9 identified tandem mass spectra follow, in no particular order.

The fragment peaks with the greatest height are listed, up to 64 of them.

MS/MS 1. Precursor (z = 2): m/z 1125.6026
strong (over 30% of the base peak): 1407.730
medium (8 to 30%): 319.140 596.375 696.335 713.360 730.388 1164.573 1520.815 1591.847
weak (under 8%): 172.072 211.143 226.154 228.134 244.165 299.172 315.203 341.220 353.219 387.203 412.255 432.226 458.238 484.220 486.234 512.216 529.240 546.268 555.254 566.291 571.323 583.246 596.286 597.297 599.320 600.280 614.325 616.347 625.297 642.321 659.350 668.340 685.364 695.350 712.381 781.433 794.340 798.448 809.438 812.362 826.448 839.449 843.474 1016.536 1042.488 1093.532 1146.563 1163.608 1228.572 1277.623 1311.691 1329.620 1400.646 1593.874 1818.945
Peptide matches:
1) NGFINLALPFFGFSEPIAAPK - 0.99
Modified residues: none | Precursor error: +1.0 ppm | Bond coverage: 12 of 20 | Species: Nematostella vectensis | Order not fixed by the main ion series: N1-G2, P9-F10, G12-E15, P16-A18, P20-K21
Fragment ions: 244.165 -> y2, 315.203 -> y3, 596.375 -> y6, 1016.536 -> y10, 1163.608 -> y11, 1407.730 -> y13, 1520.815 -> y14, 1591.847 -> y15, 172.072 -> b2, 319.140 -> b3, 432.226 -> b4, 546.268 -> b5, 659.350 -> b6, 730.388 -> b7, 843.474 -> b8, 226.154 -> y2-H2O, 529.240 -> b5-NH3, 642.321 -> b6-NH3, 712.381 -> b7-H2O, 713.360 -> b7-NH3, 826.448 -> b8-NH3, 211.143 -> LP internal, 228.134 -> IN internal, 299.172 -> NLA internal, 341.220 -> INL internal, 353.219 -> PIAA internal, 412.255 -> INLA internal, 596.286 -> PFFGF internal

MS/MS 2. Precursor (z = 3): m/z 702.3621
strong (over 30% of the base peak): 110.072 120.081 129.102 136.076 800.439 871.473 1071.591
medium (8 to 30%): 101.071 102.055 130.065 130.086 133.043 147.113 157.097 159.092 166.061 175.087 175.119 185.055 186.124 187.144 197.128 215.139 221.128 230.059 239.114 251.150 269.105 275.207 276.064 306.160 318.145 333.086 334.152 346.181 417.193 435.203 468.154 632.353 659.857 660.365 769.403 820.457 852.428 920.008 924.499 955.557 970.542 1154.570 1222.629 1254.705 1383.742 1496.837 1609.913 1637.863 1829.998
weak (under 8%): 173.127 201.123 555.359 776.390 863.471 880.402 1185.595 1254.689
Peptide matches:
1) C(+57.02)DGYILEGKELEFYIKK - 0.99
Modified residues: carbamidomethylation on C1 | Precursor error: +4.5 ppm | Bond coverage: 8 of 16 | Species: Nematostella vectensis | Order not fixed by the main ion series: C1-D2, G8-I15
Fragment ions: 147.113 -> y1, 275.207 -> y2, 1254.705 -> y10, 1383.742 -> y11, 1496.837 -> y12, 1609.913 -> y13, 1829.998 -> y15, 276.064 -> b2, 333.086 -> b3, 129.102 -> y1-H2O, 130.086 -> y1-NH3, 133.043 -> a1, 102.055 -> imm(E), 120.081 -> imm(F), 136.076 -> imm(Y)

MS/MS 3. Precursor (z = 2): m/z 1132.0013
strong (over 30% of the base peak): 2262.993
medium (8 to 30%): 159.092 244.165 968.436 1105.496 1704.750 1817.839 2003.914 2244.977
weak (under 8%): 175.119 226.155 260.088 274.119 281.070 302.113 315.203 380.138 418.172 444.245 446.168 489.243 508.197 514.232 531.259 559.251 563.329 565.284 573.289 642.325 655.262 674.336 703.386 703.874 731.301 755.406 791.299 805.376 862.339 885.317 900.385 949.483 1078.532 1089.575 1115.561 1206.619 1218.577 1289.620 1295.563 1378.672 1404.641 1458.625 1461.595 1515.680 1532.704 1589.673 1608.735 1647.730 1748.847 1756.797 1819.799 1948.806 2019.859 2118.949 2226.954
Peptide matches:
1) GSDWLGDQDAIHYMTEEAPK - 0.99
Modified residues: none | Precursor error: -0.8 ppm | Bond coverage: 17 of 19 | Species: Nematostella vectensis | Order not fixed by the main ion series: G1-S2, P19-K20
Fragment ions: 244.165 -> y2, 315.203 -> y3, 444.245 -> y4, 573.289 -> y5, 674.336 -> y6, 805.376 -> y7, 968.436 -> y8, 1105.496 -> y9, 1218.577 -> y10, 1289.620 -> y11, 1404.641 -> y12, 1532.704 -> y13, 1647.730 -> y14, 1704.750 -> y15, 1817.839 -> y16, 2003.914 -> y17, 2118.949 -> y18, 260.088 -> b3, 446.168 -> b4, 559.251 -> b5, 731.301 -> b7, 1295.563 -> b12, 1458.625 -> b13, 1589.673 -> b14, 1948.806 -> b17, 2019.859 -> b18, 226.155 -> y2-H2O, 1515.680 -> y13-NH3, 418.172 -> a4, 531.259 -> a5, 2262.993 -> prec, 274.119 -> DW-CO internal, 302.113 -> DW internal, 159.092 -> imm(W)

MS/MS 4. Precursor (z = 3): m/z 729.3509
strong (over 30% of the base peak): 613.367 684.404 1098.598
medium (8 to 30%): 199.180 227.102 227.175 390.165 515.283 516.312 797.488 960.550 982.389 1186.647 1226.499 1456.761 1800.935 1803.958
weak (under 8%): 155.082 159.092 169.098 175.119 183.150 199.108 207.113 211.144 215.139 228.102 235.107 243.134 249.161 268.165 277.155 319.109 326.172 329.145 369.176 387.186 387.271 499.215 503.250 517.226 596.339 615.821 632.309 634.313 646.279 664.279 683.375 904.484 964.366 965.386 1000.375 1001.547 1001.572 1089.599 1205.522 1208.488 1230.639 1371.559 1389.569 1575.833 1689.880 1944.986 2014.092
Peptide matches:
1) SGTTSTFC(+57.02)GTPEYLAPEVLR - 0.90
Modified residues: carbamidomethylation on C8 | Precursor error: -2.4 ppm | Bond coverage: 9 of 19 | Species: Nematostella vectensis | Order not fixed by the main ion series: S1-T10, V18-L19
Fragment ions: 175.119 -> y1, 387.271 -> y3, 516.312 -> y4, 613.367 -> y5, 684.404 -> y6, 797.488 -> y7, 960.550 -> y8, 1089.599 -> y9, 1186.647 -> y10, 1226.499 -> b12, 1389.569 -> b13, 596.339 -> y5-NH3, 329.145 -> b4-H2O, 517.226 -> b6-H2O, 982.389 -> b10-H2O, 1208.488 -> b12-H2O, 1371.559 -> b13-H2O, 169.098 -> AP internal, 199.108 -> TP internal, 227.102 -> PE internal, 249.161 -> YL-CO internal, 277.155 -> YL internal, 319.109 -> C(+57.02)GT internal, 326.172 -> PEV internal, 390.165 -> PEY internal, 503.250 -> PEYL internal

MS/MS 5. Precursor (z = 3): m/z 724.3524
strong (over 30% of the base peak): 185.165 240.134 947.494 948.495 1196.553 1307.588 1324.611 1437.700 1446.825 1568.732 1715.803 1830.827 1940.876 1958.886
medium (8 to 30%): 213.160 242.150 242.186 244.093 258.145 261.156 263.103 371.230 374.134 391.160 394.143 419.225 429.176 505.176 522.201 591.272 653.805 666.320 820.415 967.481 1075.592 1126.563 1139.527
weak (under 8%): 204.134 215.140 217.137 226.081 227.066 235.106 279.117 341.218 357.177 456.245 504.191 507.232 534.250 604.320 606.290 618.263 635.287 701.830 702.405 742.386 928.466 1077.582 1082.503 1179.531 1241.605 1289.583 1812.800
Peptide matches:
1) VIQDFMIQGGDFTKGDGTGGK - 0.99
Modified residues: none | Precursor error: -0.5 ppm | Bond coverage: 16 of 20 | Species: Nematostella vectensis | Order not fixed by the main ion series: V1-I2, T13-K14, G17-T18, G20-K21
Fragment ions: 204.134 -> y2, 261.156 -> y3, 419.225 -> y5, 534.250 -> y6, 591.272 -> y7, 820.415 -> y9, 967.481 -> y10, 1082.503 -> y11, 1139.527 -> y12, 1196.553 -> y13, 1324.611 -> y14, 1437.700 -> y15, 1568.732 -> y16, 1715.803 -> y17, 1830.827 -> y18, 1958.886 -> y19, 213.160 -> b2, 341.218 -> b3, 456.245 -> b4, 1179.531 -> y13-NH3, 1307.588 -> y14-NH3, 653.805 -> y14-H2O²⁺, 1940.876 -> y19-H2O, 185.165 -> a2, 235.106 -> DF-CO internal, 242.150 -> IQ internal, 244.093 -> QD internal, 263.103 -> DF internal, 279.117 -> FM internal, 357.177 -> IQD internal, 391.160 -> QDF internal, 394.143 -> DFM internal, 522.201 -> QDFM internal

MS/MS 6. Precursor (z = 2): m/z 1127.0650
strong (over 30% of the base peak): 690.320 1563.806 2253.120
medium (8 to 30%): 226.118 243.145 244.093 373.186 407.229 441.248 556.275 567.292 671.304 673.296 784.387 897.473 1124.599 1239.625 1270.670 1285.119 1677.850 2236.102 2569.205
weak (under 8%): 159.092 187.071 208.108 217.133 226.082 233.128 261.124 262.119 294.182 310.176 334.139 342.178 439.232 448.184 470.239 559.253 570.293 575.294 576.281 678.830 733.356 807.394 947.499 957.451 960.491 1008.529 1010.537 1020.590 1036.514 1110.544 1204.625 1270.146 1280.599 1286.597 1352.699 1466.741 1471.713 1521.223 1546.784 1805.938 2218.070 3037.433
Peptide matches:
1) DAFNKNPNLDNLLLDDFFK - 0.99
Modified residues: none | Precursor error: +1.8 ppm | Bond coverage: 15 of 18 | Order not fixed by the main ion series: D1-A2, N11-L12, F18-K19
Fragment ions: 294.182 -> y2, 441.248 -> y3, 556.275 -> y4, 671.304 -> y5, 784.387 -> y6, 897.473 -> y7, 1124.599 -> y9, 1239.625 -> y10, 1352.699 -> y11, 1466.741 -> y12, 1563.806 -> y13, 1677.850 -> y14, 1805.938 -> y15, 960.491 -> y16²⁺, 187.071 -> b2, 334.139 -> b3, 448.184 -> b4, 576.281 -> b5, 690.320 -> b6, 678.830 -> b12²⁺, 1546.784 -> y13-NH3, 559.253 -> b5-NH3, 673.296 -> b6-NH3, 2253.120 -> prec, 243.145 -> NK internal, 262.119 -> FN internal, 439.232 -> NPNL internal

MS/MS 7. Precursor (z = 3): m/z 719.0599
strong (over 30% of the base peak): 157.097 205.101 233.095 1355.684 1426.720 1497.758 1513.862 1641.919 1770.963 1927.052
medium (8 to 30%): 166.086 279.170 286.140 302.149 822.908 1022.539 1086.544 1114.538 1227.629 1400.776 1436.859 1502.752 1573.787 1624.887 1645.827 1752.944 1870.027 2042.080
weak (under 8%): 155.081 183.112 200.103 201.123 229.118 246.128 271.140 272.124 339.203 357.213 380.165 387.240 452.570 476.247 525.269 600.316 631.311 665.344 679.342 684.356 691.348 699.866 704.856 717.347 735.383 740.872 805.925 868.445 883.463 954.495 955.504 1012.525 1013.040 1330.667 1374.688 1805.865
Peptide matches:
1) IDGVEQLNNVLLIGMTNRR - 0.90
Modified residues: none | Precursor error: -0.0 ppm | Bond coverage: 7 of 18 | Species: Nematostella vectensis | Order not fixed by the main ion series: N8-R19
Fragment ions: 1400.776 -> y12, 1513.862 -> y13, 1641.919 -> y14, 1770.963 -> y15, 1870.027 -> y16, 1927.052 -> y17, 2042.080 -> y18, 229.118 -> b2, 286.140 -> b3, 717.347 -> y6-NH3, 1624.887 -> y14-NH3, 1752.944 -> y15-H2O, 201.123 -> a2, 157.097 -> GV internal, 205.101 -> MT-CO internal, 233.095 -> MT internal, 272.124 -> DGV internal

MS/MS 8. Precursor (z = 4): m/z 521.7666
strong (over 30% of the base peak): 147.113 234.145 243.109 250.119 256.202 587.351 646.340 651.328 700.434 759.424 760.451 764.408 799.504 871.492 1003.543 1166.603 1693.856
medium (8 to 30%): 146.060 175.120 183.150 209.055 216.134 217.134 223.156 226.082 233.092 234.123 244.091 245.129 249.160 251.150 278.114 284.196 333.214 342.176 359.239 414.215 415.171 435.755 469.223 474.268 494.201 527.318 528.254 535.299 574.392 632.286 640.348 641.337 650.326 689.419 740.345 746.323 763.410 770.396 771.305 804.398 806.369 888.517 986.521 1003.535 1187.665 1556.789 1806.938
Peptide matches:
1) NYLHYNLYDQADKLVSK - 0.99
Modified residues: none | Precursor error: -0.1 ppm | Bond coverage: 13 of 16 | Species: Nematostella vectensis | Order not fixed by the main ion series: N1-Y2, Y5-N6, K13-L14
Fragment ions: 147.113 -> y1, 234.145 -> y2, 333.214 -> y3, 574.392 -> y5, 689.419 -> y6, 760.451 -> y7, 888.517 -> y8, 1003.543 -> y9, 1166.603 -> y10, 640.348 -> y11²⁺, 1556.789 -> y13, 1693.856 -> y14, 1806.938 -> y15, 278.114 -> b2, 528.254 -> b4, 216.134 -> y2-H2O, 871.492 -> y8-NH3, 435.755 -> y8-H2O²⁺, 986.521 -> y9-NH3, 770.396 -> y13-NH3²⁺, 250.119 -> a2, 223.156 -> LH-CO internal, 244.091 -> DQ internal, 251.150 -> LH internal, 414.215 -> YLH internal, 415.171 -> HYN internal

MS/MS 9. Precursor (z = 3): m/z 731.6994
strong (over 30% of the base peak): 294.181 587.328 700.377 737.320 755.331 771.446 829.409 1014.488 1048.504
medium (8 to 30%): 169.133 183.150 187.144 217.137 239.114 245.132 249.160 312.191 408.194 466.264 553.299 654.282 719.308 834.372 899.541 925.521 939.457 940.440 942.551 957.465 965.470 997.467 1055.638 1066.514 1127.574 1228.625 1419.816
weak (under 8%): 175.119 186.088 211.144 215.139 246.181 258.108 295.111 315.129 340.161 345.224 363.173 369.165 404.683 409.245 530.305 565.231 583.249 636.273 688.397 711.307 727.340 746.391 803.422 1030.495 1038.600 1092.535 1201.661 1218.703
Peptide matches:
1) THTQDATPLTLGQEFSGYVK - 0.99
Modified residues: none | Precursor error: +0.6 ppm | Bond coverage: 14 of 19 | Species: Nematostella vectensis | Order not fixed by the main ion series: T1-H2, Q4-D5, P8-L9, E14-F15, V19-K20
Fragment ions: 246.181 -> y2, 409.245 -> y3, 466.264 -> y4, 553.299 -> y5, 829.409 -> y7, 957.465 -> y8, 1014.488 -> y9, 1127.574 -> y10, 1228.625 -> y11, 239.114 -> b2, 340.161 -> b3, 583.249 -> b5, 654.282 -> b6, 755.331 -> b7, 965.470 -> b9, 1066.514 -> b10, 939.457 -> y8-H2O, 940.440 -> y8-NH3, 997.467 -> y9-NH3, 565.231 -> b5-H2O, 636.273 -> b6-H2O, 737.320 -> b7-H2O, 369.165 -> b7-H2O²⁺, 834.372 -> b8-H2O, 1048.504 -> b10-H2O, 727.340 -> a7, 183.150 -> PL-CO internal, 186.088 -> GQ internal, 187.144 -> LT-CO internal, 211.144 -> PL internal, 215.139 -> LT internal, 258.108 -> QE internal, 294.181 -> TPL-H2O internal, 312.191 -> TPL internal, 315.129 -> QDA internal

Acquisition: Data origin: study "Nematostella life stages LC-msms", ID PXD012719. Sample organism: Nematostella vectensis. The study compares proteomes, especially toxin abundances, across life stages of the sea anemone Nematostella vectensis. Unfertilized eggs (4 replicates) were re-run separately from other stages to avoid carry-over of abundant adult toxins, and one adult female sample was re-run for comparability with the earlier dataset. Peptides were generated by digestion with trypsin. Spectra were acquired on Q Exactive. Fragment peaks have been charge-reduced to 1+ wherever their charge could be determined.